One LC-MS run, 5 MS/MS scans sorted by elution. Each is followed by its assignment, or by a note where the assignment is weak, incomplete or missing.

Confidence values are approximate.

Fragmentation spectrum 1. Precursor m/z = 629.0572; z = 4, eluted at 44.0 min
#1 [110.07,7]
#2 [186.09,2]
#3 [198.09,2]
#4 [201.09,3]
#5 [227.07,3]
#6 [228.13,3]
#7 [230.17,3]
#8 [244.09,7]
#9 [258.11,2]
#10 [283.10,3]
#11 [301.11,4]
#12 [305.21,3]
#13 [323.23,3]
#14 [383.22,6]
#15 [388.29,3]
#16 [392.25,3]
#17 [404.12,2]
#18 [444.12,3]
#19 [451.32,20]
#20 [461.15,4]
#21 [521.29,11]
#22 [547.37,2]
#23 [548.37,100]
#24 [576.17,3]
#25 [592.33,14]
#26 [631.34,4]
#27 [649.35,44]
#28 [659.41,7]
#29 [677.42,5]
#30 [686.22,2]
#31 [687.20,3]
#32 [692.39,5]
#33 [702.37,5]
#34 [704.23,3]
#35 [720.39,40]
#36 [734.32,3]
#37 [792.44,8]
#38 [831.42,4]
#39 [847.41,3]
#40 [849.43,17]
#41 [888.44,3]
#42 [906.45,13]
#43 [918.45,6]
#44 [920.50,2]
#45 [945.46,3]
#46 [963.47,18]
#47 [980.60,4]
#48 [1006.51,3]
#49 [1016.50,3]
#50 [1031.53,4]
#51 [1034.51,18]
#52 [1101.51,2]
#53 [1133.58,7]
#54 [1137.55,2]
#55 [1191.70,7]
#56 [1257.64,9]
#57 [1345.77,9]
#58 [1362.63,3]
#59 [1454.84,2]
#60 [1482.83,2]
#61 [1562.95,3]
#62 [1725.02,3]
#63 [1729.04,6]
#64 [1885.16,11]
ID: [+304.2071]-SEAGAEGGAVQN[+0.9840]GC[+57.0215]QDEPK[+304.2071]
Assignment confidence: very likely
Not ruled out: [+304.2071]-SEAGAEGGAVQ[+0.9840]NGC[+57.0215]QDEPK[+304.2071] - long shot
Mods: a TMTpro tag on the N-terminus, deamidation on N12, carbamidomethylation on C14 and a TMTpro tag on K19
Observed mass: 2512.200 Da
Assigned peaks (top candidate):
#1 [110.07,7] "none"
#2 [186.09,2] "int GGA"
#3 [198.09,2] "none"
#4 [201.09,3] "int EA"
#5 [227.07,3] "none"
#6 [228.13,3] "int VQ"
#7 [230.17,3] "none"
#8 [244.09,7] "int QN[+0.9840]"
#9 [258.11,2] "int EAG"
#10 [283.10,3] "none"
#11 [301.11,4] "int QN[+0.9840]G"
#12 [305.21,3] "intact tag"
#13 [323.23,3] "none"
#14 [383.22,6] "none"
#15 [388.29,3] "none"
#16 [392.25,3] "b(1)"
#17 [404.12,2] "int C[+57.0215]QD"
#18 [444.12,3] "none"
#19 [451.32,20] "y(1)"
#20 [461.15,4] "int QN[+0.9840]GC[+57.0215]"
#21 [521.29,11] "b(2)"
#22 [547.37,2] "none"
#23 [548.37,100] "y(2)"
#24 [576.17,3] "none"
#25 [592.33,14] "b(3)"
#26 [631.34,4] "b(4)-H2O"
#27 [649.35,44] "b(4)"
#28 [659.41,7] "y(3)-H2O"
#29 [677.42,5] "y(3)"
#30 [686.22,2] "none"
#31 [687.20,3] "none"
#32 [692.39,5] "a(5)"
#33 [702.37,5] "b(5)-H2O"
#34 [704.23,3] "none"
#35 [720.39,40] "b(5)"
#36 [734.32,3] "none"
#37 [792.44,8] "y(4)"
#38 [831.42,4] "b(6)-H2O"
#39 [847.41,3] "none"
#40 [849.43,17] "b(6)"
#41 [888.44,3] "b(7)-H2O"
#42 [906.45,13] "b(7)"
#43 [918.45,6] "none"
#44 [920.50,2] "y(5)"
#45 [945.46,3] "b(8)-H2O"
#46 [963.47,18] "b(8)"
#47 [980.60,4] "none"
#48 [1006.51,3] "a(9)"
#49 [1016.50,3] "b(9)-H2O"
#50 [1031.53,4] "none"
#51 [1034.51,18] "b(9)"
#52 [1101.51,2] "none"
#53 [1133.58,7] "b(10)"
#54 [1137.55,2] "y(7)"
#55 [1191.70,7] "none"
#56 [1257.64,9] "none"
#57 [1345.77,9] "none"
#58 [1362.63,3] "y(9)-H2O"
#59 [1454.84,2] "none"
#60 [1482.83,2] "none"
#61 [1562.95,3] "none"
#62 [1725.02,3] "none"
#63 [1729.04,6] "none"
#64 [1885.16,11] "none"

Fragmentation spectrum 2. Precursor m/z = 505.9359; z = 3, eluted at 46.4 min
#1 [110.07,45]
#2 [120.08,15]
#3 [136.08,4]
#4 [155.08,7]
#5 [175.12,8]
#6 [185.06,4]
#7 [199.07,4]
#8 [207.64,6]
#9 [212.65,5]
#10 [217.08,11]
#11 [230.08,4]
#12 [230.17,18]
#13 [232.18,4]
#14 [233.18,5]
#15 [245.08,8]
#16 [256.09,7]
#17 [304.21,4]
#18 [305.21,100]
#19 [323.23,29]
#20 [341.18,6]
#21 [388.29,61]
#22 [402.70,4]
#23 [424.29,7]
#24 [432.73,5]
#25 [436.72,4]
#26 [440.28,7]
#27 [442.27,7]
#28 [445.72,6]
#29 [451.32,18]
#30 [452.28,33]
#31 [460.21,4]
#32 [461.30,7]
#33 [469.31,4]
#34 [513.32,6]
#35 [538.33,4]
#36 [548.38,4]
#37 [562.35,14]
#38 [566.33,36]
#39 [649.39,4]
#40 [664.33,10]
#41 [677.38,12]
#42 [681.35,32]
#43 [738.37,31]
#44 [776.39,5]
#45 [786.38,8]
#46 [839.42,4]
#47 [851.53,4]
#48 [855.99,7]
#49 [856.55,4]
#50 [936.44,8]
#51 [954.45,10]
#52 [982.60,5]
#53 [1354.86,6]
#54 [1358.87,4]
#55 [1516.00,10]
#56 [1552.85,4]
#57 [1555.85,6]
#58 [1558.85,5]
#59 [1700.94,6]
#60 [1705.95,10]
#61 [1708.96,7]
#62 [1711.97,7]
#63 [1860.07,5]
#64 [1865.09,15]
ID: [+304.2071]-FNDGTDE[-18.0106]K[+304.2071]
Assignment confidence: very likely
Mods: a TMTpro tag on the N-terminus, dehydration on E7 and a TMTpro tag on K8
Observed mass: 1514.786 Da
Assigned peaks:
#1 [110.07,45] "none"
#2 [120.08,15] "F immonium"
#3 [136.08,4] "none"
#4 [155.08,7] "none"
#5 [175.12,8] "none"
#6 [185.06,4] "none"
#7 [199.07,4] "none"
#8 [207.64,6] "none"
#9 [212.65,5] "none"
#10 [217.08,11] "none"
#11 [230.08,4] "none"
#12 [230.17,18] "none"
#13 [232.18,4] "none"
#14 [233.18,5] "none"
#15 [245.08,8] "none"
#16 [256.09,7] "none"
#17 [304.21,4] "none"
#18 [305.21,100] "intact tag"
#19 [323.23,29] "none"
#20 [341.18,6] "none"
#21 [388.29,61] "none"
#22 [402.70,4] "none"
#23 [424.29,7] "a(1)"
#24 [432.73,5] "none"
#25 [436.72,4] "none"
#26 [440.28,7] "none"
#27 [442.27,7] "none"
#28 [445.72,6] "none"
#29 [451.32,18] "y(1)"
#30 [452.28,33] "b(1)"
#31 [460.21,4] "none"
#32 [461.30,7] "none"
#33 [469.31,4] "none"
#34 [513.32,6] "none"
#35 [538.33,4] "a(2)"
#36 [548.38,4] "none"
#37 [562.35,14] "y(2)"
#38 [566.33,36] "b(2)"
#39 [649.39,4] "none"
#40 [664.33,10] "b(3)-NH3"
#41 [677.38,12] "y(3)"
#42 [681.35,32] "b(3)"
#43 [738.37,31] "b(4)"
#44 [776.39,5] "none"
#45 [786.38,8] "none"
#46 [839.42,4] "b(5)"
#47 [851.53,4] "none"
#48 [855.99,7] "none"
#49 [856.55,4] "none"
#50 [936.44,8] "b(6)-H2O"
#51 [954.45,10] "b(6)"
#52 [982.60,5] "none"
#53 [1354.86,6] "none"
#54 [1358.87,4] "none"
#55 [1516.00,10] "none"
#56 [1552.85,4] "none"
#57 [1555.85,6] "none"
#58 [1558.85,5] "none"
#59 [1700.94,6] "none"
#60 [1705.95,10] "none"
#61 [1708.96,7] "none"
#62 [1711.97,7] "none"
#63 [1860.07,5] "none"
#64 [1865.09,15] "none"

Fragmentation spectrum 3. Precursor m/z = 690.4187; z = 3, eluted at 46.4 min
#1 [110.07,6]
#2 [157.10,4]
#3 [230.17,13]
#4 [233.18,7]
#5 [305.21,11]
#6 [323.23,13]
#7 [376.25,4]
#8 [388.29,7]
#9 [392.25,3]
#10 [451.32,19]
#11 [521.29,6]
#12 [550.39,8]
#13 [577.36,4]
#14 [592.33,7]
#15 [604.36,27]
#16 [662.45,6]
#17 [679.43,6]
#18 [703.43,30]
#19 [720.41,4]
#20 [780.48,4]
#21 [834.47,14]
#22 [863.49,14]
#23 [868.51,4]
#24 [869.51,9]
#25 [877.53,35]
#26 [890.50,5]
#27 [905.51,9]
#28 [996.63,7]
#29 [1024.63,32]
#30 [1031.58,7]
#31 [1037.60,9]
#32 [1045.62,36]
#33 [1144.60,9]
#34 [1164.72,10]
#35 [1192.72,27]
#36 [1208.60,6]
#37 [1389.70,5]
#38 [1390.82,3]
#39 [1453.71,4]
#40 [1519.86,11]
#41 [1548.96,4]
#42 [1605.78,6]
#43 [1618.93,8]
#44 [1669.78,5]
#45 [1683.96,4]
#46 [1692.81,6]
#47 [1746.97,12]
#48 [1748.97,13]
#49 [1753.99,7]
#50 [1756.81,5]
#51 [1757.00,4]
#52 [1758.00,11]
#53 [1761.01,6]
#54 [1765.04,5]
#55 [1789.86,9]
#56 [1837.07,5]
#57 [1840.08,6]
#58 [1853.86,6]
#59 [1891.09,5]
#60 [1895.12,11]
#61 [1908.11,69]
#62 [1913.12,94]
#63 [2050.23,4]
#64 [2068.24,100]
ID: [+304.2071]-SEAK[+304.2071]PAPTEVK[+304.2071]
Assignment confidence: near certain
Mods: a TMTpro tag on the N-terminus, a TMTpro tag on K4 and a TMTpro tag on K11
Observed mass: 2068.234 Da
Cleavage: one end was not made by the enzyme
Assigned peaks:
#1 [110.07,6] "none"
#2 [157.10,4] "none"
#3 [230.17,13] "none"
#4 [233.18,7] "none"
#5 [305.21,11] "intact tag"
#6 [323.23,13] "none"
#7 [376.25,4] "none"
#8 [388.29,7] "none"
#9 [392.25,3] "b(1)"
#10 [451.32,19] "y(1)"
#11 [521.29,6] "b(2)"
#12 [550.39,8] "y(2)"
#13 [577.36,4] "none"
#14 [592.33,7] "b(3)"
#15 [604.36,27] "none"
#16 [662.45,6] "none"
#17 [679.43,6] "y(3)"
#18 [703.43,30] "none"
#19 [720.41,4] "none"
#20 [780.48,4] "y(4)"
#21 [834.47,14] "none"
#22 [863.49,14] "none"
#23 [868.51,4] "none"
#24 [869.51,9] "none"
#25 [877.53,35] "y(5)"
#26 [890.50,5] "none"
#27 [905.51,9] "none"
#28 [996.63,7] "a(4)"
#29 [1024.63,32] "b(4)"
#30 [1031.58,7] "none"
#31 [1037.60,9] "none"
#32 [1045.62,36] "y(7)"
#33 [1144.60,9] "none"
#34 [1164.72,10] "a(6)"
#35 [1192.72,27] "b(6)"
#36 [1208.60,6] "none"
#37 [1389.70,5] "none"
#38 [1390.82,3] "b(8)"
#39 [1453.71,4] "none"
#40 [1519.86,11] "b(9)"
#41 [1548.96,4] "y(9)"
#42 [1605.78,6] "none"
#43 [1618.93,8] "b(10)"
#44 [1669.78,5] "none"
#45 [1683.96,4] "none"
#46 [1692.81,6] "none"
#47 [1746.97,12] "none"
#48 [1748.97,13] "none"
#49 [1753.99,7] "none"
#50 [1756.81,5] "none"
#51 [1757.00,4] "none"
#52 [1758.00,11] "none"
#53 [1761.01,6] "none"
#54 [1765.04,5] "none"
#55 [1789.86,9] "none"
#56 [1837.07,5] "none"
#57 [1840.08,6] "none"
#58 [1853.86,6] "none"
#59 [1891.09,5] "none"
#60 [1895.12,11] "none"
#61 [1908.11,69] "none"
#62 [1913.12,94] "none"
#63 [2050.23,4] "none"
#64 [2068.24,100] "none"

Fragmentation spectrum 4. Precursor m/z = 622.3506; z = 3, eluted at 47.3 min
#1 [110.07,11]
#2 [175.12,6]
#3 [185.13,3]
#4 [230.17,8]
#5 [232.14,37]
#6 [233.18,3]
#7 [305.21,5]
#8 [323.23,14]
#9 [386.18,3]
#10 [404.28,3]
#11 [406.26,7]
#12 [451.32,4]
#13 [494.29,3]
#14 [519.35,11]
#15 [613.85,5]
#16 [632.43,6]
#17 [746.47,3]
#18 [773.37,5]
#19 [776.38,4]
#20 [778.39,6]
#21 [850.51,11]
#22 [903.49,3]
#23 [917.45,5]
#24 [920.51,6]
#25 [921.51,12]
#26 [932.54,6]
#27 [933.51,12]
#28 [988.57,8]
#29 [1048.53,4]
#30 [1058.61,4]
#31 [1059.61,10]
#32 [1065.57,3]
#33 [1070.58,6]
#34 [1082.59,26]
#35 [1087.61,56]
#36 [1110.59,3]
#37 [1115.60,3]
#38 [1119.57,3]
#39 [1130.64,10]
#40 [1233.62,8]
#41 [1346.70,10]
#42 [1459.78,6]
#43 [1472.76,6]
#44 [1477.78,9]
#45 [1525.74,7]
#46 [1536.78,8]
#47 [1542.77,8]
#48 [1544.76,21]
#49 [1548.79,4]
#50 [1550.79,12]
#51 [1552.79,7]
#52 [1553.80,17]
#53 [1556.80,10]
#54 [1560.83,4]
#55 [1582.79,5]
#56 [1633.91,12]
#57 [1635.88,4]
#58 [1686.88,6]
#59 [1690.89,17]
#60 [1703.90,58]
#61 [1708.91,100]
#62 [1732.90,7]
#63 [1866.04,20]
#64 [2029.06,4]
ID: [+304.2071]-TIINADK[+304.2071]DGD[-18.0106]GR
Assignment confidence: likely
Not ruled out: [+304.2071]-TIINADK[+304.2071]D[-18.0106]GDGR - long shot
Observed mass: 1864.030 Da
Assigned peaks (top candidate):
#1 [110.07,11] "none"
#2 [175.12,6] "y(1)"
#3 [185.13,3] "none"
#4 [230.17,8] "none"
#5 [232.14,37] "y(2)"
#6 [233.18,3] "none"
#7 [305.21,5] "intact tag"
#8 [323.23,14] "none"
#9 [386.18,3] "y(4)"
#10 [404.28,3] "none"
#11 [406.26,7] "b(1)"
#12 [451.32,4] "none"
#13 [494.29,3] "none"
#14 [519.35,11] "b(2)"
#15 [613.85,5] "none"
#16 [632.43,6] "b(3)"
#17 [746.47,3] "b(4)"
#18 [773.37,5] "none"
#19 [776.38,4] "none"
#20 [778.39,6] "none"
#21 [850.51,11] "none"
#22 [903.49,3] "none"
#23 [917.45,5] "none"
#24 [920.51,6] "none"
#25 [921.51,12] "none"
#26 [932.54,6] "b(6)"
#27 [933.51,12] "y(6)"
#28 [988.57,8] "none"
#29 [1048.53,4] "y(7)"
#30 [1058.61,4] "none"
#31 [1059.61,10] "none"
#32 [1065.57,3] "none"
#33 [1070.58,6] "none"
#34 [1082.59,26] "none"
#35 [1087.61,56] "none"
#36 [1110.59,3] "none"
#37 [1115.60,3] "none"
#38 [1119.57,3] "y(8)"
#39 [1130.64,10] "none"
#40 [1233.62,8] "y(9)"
#41 [1346.70,10] "y(10)"
#42 [1459.78,6] "y(11)"
#43 [1472.76,6] "none"
#44 [1477.78,9] "none"
#45 [1525.74,7] "none"
#46 [1536.78,8] "none"
#47 [1542.77,8] "none"
#48 [1544.76,21] "none"
#49 [1548.79,4] "none"
#50 [1550.79,12] "none"
#51 [1552.79,7] "none"
#52 [1553.80,17] "none"
#53 [1556.80,10] "none"
#54 [1560.83,4] "none"
#55 [1582.79,5] "none"
#56 [1633.91,12] "b(10)"
#57 [1635.88,4] "none"
#58 [1686.88,6] "none"
#59 [1690.89,17] "none"
#60 [1703.90,58] "none"
#61 [1708.91,100] "none"
#62 [1732.90,7] "none"
#63 [1866.04,20] "none"
#64 [2029.06,4] "none"

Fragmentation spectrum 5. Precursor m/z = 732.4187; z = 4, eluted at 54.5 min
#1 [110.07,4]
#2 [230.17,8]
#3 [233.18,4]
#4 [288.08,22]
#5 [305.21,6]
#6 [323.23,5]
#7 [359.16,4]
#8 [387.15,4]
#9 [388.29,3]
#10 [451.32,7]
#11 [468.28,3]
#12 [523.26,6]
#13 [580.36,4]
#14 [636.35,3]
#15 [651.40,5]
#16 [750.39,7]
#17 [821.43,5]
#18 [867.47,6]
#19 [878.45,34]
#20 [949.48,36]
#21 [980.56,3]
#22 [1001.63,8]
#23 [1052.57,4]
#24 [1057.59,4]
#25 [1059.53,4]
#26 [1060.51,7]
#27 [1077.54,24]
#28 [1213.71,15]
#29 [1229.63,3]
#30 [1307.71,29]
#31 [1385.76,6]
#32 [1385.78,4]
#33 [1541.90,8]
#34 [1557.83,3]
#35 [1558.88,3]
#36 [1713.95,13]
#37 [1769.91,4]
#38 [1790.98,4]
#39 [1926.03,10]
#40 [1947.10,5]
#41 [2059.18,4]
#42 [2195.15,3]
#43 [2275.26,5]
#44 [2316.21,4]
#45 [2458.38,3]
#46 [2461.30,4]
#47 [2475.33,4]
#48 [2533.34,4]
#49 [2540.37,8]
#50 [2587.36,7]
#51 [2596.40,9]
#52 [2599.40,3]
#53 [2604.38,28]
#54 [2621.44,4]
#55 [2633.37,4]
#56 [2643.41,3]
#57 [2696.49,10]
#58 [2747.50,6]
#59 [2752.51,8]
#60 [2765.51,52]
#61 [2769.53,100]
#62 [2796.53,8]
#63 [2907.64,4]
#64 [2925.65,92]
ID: [+304.2071]-YTK[+304.2071]PN[+0.9840]GDK[+304.2071]ELSEAEK[+304.2071]
Assignment confidence: very likely
Mods: a TMTpro tag on the N-terminus, a TMTpro tag on K3, deamidation on N5, a TMTpro tag on K8 and a TMTpro tag on K15
Observed mass: 2925.646 Da
Assigned peaks:
#1 [110.07,4] "none"
#2 [230.17,8] "none"
#3 [233.18,4] "none"
#4 [288.08,22] "none"
#5 [305.21,6] "intact tag"
#6 [323.23,5] "none"
#7 [359.16,4] "none"
#8 [387.15,4] "none"
#9 [388.29,3] "none"
#10 [451.32,7] "y(1)"
#11 [468.28,3] "b(1)"
#12 [523.26,6] "none"
#13 [580.36,4] "y(2)"
#14 [636.35,3] "none"
#15 [651.40,5] "y(3)"
#16 [750.39,7] "none"
#17 [821.43,5] "none"
#18 [867.47,6] "y(5)"
#19 [878.45,34] "none"
#20 [949.48,36] "none"
#21 [980.56,3] "y(6)"
#22 [1001.63,8] "b(3)"
#23 [1052.57,4] "none"
#24 [1057.59,4] "none"
#25 [1059.53,4] "none"
#26 [1060.51,7] "none"
#27 [1077.54,24] "none"
#28 [1213.71,15] "b(5)"
#29 [1229.63,3] "none"
#30 [1307.71,29] "none"
#31 [1385.76,6] "b(7)"
#32 [1385.78,4] "none"
#33 [1541.90,8] "y(8)"
#34 [1557.83,3] "none"
#35 [1558.88,3] "none"
#36 [1713.95,13] "y(10)"
#37 [1769.91,4] "none"
#38 [1790.98,4] "none"
#39 [1926.03,10] "y(12)"
#40 [1947.10,5] "b(9)"
#41 [2059.18,4] "none"
#42 [2195.15,3] "none"
#43 [2275.26,5] "none"
#44 [2316.21,4] "none"
#45 [2458.38,3] "none"
#46 [2461.30,4] "none"
#47 [2475.33,4] "none"
#48 [2533.34,4] "none"
#49 [2540.37,8] "none"
#50 [2587.36,7] "none"
#51 [2596.40,9] "none"
#52 [2599.40,3] "none"
#53 [2604.38,28] "none"
#54 [2621.44,4] "none"
#55 [2633.37,4] "none"
#56 [2643.41,3] "none"
#57 [2696.49,10] "none"
#58 [2747.50,6] "none"
#59 [2752.51,8] "none"
#60 [2765.51,52] "none"
#61 [2769.53,100] "none"
#62 [2796.53,8] "none"
#63 [2907.64,4] "none"
#64 [2925.65,92] "none"

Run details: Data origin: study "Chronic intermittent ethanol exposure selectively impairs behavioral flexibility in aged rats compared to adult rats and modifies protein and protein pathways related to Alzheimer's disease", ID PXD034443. Source organism: Rattus norvegicus. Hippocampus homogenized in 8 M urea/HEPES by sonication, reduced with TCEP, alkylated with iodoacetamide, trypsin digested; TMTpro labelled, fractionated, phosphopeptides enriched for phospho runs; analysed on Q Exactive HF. Sample details: material: hippocampus; time: young adult (8 weeks old at start); tmt mix: ethanol gavage and water gavage rats; fraction: 3. The protein sample was treated with trypsin for digestion. The experiment used Q Exactive HF as its mass spectrometer.